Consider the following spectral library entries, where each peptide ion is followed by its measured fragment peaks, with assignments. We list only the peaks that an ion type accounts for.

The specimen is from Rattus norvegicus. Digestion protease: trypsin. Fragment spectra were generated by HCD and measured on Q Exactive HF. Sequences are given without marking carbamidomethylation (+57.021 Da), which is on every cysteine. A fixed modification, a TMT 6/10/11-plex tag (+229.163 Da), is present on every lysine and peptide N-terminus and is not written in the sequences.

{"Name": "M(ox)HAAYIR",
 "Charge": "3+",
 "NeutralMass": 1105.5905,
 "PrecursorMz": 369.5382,
 "mzs": [110.072, 112.087, 136.076, 158.092, 175.119, 230.171, 257.636, 271.176, 288.204, 293.156, 306.146, 328.674, 348.205, 377.208, 434.244, 450.267, 451.269, 514.265, 522.306, 593.342],
 "intensities": [89, 13, 19, 13, 71, 37, 42, 14, 24, 13, 5, 6, 25, 15, 6, 45, 71, 24, 100, 48],
 "label": ["H immonium", "R-NH3 immonium", "Y immonium", "y1-NH3", "y1", "intact tag", "b2^2+", "y2-NH3", "y2", "b3^2+", "internal AAY", "b4^2+", "p-CH4SO^3+", "b1", "y3-NH3", "b2-CH4SO", "y3", "b2", "y4", "y5"]}
Confidence in the match: 99%

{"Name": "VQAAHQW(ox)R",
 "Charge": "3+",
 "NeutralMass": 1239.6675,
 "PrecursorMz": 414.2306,
 "mzs": [101.072, 110.072, 112.087, 158.093, 175.119, 230.170, 266.125, 301.243, 321.660, 329.238, 359.183, 368.721, 377.191, 457.299, 488.228, 500.342, 505.247, 528.335, 571.378, 599.374, 642.311, 713.343],
 "intensities": [7, 100, 10, 10, 29, 29, 4, 4, 8, 10, 9, 3, 5, 17, 5, 4, 14, 22, 3, 21, 12, 5],
 "label": ["Q immonium", "H immonium", "R-NH3 immonium", "y1-NH3", "y1", "intact tag", "internal HQ", "a1", "y4^2+", "b1", "y2-H2O", "b5^2+", "y2", "b2", "y3-NH3", "a3", "y3", "b3", "a4", "b4", "y4", "y5"]}
Confidence in the match: 90%

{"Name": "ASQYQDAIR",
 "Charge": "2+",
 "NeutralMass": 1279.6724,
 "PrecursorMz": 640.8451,
 "mzs": [136.076, 158.093, 175.119, 230.171, 273.215, 301.208, 359.241, 516.306, 602.325, 631.849, 679.366, 922.451, 976.454, 980.495, 993.500, 1106.566],
 "intensities": [11, 8, 65, 100, 9, 18, 39, 13, 6, 27, 6, 31, 7, 11, 15, 11],
 "label": ["Y immonium", "y1-NH3", "y1", "intact tag", "a1", "b1", "y3", "b3", "y5", "p-H2O^2+", "b4", "b6", "b7-NH3", "y8", "b7", "b8"]}
Confidence in the match: 98%